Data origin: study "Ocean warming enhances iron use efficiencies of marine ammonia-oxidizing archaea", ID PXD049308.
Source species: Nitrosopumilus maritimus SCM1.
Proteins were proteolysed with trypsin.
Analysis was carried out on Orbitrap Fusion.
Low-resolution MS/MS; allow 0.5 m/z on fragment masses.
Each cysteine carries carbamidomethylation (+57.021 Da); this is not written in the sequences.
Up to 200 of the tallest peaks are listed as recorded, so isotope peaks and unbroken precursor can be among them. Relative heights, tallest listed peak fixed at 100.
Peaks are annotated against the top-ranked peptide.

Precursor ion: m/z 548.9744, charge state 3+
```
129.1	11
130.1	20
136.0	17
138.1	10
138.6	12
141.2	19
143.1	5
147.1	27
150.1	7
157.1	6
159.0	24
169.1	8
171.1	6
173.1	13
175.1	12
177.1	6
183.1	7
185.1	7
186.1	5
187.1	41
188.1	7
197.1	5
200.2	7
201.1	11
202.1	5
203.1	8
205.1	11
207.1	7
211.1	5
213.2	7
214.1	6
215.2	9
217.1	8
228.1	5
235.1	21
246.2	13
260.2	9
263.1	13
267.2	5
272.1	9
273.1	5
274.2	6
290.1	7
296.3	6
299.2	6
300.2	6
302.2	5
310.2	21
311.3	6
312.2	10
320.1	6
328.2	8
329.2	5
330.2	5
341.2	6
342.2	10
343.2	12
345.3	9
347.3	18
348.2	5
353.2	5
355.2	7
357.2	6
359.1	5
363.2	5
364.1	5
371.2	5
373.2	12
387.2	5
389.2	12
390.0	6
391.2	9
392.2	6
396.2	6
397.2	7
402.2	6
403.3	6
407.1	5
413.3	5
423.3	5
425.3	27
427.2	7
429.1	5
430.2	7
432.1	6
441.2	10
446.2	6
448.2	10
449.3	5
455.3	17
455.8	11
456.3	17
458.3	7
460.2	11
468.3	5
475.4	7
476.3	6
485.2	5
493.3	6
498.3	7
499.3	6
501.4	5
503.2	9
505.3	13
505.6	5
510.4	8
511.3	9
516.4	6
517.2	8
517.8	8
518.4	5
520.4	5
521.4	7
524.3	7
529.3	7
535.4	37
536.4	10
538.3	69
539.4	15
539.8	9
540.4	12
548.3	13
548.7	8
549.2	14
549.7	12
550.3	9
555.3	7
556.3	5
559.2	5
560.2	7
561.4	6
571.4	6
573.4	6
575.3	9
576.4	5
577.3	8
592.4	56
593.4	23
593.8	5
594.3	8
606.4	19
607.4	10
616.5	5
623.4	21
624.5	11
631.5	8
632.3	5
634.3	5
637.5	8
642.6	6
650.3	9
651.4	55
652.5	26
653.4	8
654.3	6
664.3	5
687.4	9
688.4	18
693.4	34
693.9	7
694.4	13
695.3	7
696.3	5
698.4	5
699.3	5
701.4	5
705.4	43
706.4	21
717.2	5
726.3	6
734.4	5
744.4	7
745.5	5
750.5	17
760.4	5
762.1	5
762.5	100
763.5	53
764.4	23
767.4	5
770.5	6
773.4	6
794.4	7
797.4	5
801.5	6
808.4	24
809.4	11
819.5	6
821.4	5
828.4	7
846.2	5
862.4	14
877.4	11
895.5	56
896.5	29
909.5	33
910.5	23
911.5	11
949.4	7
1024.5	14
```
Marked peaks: 147.1 y1; 246.2 y2; 347.3 y3; 535.4 y5; 606.4 y6; 693.4 y7; 808.4 y8; 895.5 y9; 211.1 b2; 310.2 b3; 423.3 b4; 538.3 b5; 651.4 b6; 750.5 b7; 129.1 y1-H2O; 130.1 y1-NH3; 510.4 a5; 623.4 a6; 448.2 y4 or y9(2+); 536.4 y5 13C; 539.4 b5 13C; 607.4 y6 13C; 652.5 b6 13C; 809.4 y8 13C; 896.5 y9 13C
Best hit: IPVIDIVSDSASTTVK
Certainty: high
Monoisotopic mass: 1643.8982 Da
Share of listed intensity explained: 25%
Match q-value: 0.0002
From protein: Uncharacterized protein (Nmar_0999, A9A3G3)
Measured neutral mass: 1643.901 Da